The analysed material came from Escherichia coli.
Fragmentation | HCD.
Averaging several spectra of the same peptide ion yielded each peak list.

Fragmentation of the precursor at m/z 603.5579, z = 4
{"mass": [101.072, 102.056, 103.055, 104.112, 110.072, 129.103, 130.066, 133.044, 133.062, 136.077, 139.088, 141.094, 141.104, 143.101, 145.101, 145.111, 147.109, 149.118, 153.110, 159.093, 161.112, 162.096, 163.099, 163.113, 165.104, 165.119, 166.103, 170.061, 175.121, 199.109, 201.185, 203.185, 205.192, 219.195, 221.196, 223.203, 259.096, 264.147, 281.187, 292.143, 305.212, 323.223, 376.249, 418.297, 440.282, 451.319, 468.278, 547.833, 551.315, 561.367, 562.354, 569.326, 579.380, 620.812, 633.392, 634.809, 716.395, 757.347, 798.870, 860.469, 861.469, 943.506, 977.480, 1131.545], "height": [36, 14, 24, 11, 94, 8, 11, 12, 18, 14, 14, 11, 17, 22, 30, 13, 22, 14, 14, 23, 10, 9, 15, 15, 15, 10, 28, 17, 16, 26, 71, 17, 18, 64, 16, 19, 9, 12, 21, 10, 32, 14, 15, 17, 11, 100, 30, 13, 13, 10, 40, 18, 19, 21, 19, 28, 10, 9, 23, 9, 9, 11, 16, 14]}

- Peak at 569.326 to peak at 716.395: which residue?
  The gap amounts to 147.069; the matching residue is phenylalanine (F) at residue mass 147.068.

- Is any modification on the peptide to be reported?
  Yes, modified as follows: an iTRAQ 8-plex tag on the N-terminus, carbamidomethylation on C4 and an iTRAQ 8-plex tag on K16.

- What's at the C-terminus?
  Lysine (K).

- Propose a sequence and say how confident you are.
  1) [+304.2054]-YTFC[+57.0215]TPGHMGGTAFQK[+304.2054], 99%

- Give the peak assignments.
  101.072 = Imm-Q, 110.072 = Imm-H, 133.044 = Imm-C(cam), 136.077 = Imm-Y, 292.143 = int PGH, 305.212 = tag ion, 440.282 = a(1)+, 451.319 = y(1)+, 468.278 = b(1)+, 551.315 = b(2)-H2O+, 561.367 = y(2)-H2O+, 562.354 = y(2)-NH3+, 569.326 = b(2)+, 579.380 = y(2)+, 634.809 = b(8)++, 716.395 = b(3)+, 757.347 = b(11)++, 798.870 = b(12)-H2O++, 977.480 = b(5)+, 1131.545 = b(7)+

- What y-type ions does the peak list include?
  y1 and y2.